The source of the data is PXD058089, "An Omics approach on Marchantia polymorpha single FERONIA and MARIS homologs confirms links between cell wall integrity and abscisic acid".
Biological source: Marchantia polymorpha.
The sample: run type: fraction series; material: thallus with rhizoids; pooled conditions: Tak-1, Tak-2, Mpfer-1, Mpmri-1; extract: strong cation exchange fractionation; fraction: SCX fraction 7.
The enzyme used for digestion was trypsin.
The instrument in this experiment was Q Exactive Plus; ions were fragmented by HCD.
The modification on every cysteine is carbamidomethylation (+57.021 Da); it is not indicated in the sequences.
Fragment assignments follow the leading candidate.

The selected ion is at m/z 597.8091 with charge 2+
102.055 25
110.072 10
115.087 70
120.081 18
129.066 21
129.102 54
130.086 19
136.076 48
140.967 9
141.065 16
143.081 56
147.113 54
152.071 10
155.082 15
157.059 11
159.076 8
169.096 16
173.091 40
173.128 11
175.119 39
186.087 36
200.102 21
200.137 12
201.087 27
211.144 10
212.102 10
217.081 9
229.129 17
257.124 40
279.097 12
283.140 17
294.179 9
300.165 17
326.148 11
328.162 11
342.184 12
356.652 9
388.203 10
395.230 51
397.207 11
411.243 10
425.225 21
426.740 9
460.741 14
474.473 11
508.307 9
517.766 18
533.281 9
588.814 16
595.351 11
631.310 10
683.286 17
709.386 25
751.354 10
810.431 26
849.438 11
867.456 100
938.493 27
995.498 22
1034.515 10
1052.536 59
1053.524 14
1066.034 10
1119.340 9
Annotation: 147.113 y1, 294.179 y2, 395.230 y3, 508.307 y4, 595.351 y5, 709.386 y6, 810.431 y7, 867.456 y8, 938.493 y9, 1052.536 y11, 143.081 b2, 200.102 b3, 257.124 b4, 328.162 b5, 129.102 y1-H2O, 130.086 y1-NH3, 397.207 y7-NH3++, 849.438 y8-H2O, 425.225 y8-H2O++, 460.741 y9-H2O++, 1034.515 y11-H2O, 517.766 y11-H2O++, 115.087 a2, 229.129 a4, 300.165 a5, 129.066 int AG, 141.065 int GT-H2O, 159.076 int GT, 186.087 int AGG, 120.081 Imm-F
What it could be:
1. AAGGAGTNSITFK | secure, 99%
Mods: none; Monoisotopic mass: 1193.6041 Da; Share of listed intensity explained: 62%; Bond coverage: 11 of 12; Observed mass: 1193.604 Da